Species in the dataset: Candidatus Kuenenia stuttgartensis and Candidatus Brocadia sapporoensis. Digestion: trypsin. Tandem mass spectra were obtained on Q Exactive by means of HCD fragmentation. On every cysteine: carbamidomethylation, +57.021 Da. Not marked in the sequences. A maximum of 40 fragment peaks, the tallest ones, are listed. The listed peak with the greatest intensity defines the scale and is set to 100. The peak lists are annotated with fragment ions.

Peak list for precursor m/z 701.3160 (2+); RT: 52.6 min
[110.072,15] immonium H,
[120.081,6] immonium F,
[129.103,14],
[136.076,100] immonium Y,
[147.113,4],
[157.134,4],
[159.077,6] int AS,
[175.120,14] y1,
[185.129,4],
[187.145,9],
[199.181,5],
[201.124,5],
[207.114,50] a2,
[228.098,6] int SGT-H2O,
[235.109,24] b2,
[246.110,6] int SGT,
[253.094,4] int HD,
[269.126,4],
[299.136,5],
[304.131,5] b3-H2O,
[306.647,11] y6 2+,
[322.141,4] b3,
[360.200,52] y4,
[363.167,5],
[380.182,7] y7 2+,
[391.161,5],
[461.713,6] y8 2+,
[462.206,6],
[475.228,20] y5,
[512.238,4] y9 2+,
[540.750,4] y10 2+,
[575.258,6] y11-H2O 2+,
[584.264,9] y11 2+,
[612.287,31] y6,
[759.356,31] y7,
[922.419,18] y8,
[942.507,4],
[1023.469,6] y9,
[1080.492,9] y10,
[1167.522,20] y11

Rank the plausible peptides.
YASGTYFHDGGAR
Estimated probability: 99%

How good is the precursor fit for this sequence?
Calc. m/z 701.3127, error +4.6 ppm.

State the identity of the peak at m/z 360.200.
Ion y4 is the peak at m/z 360.200: the last 4 residues (GGAR), charge 1+.

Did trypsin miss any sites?
No site was missed.

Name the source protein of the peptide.
Hydrazine synthase subunit gamma (kuste2860, Q1Q0T3, Kuenenia stuttgartiensis), residues 304 to 316; number of other genes with the same peptide: 1.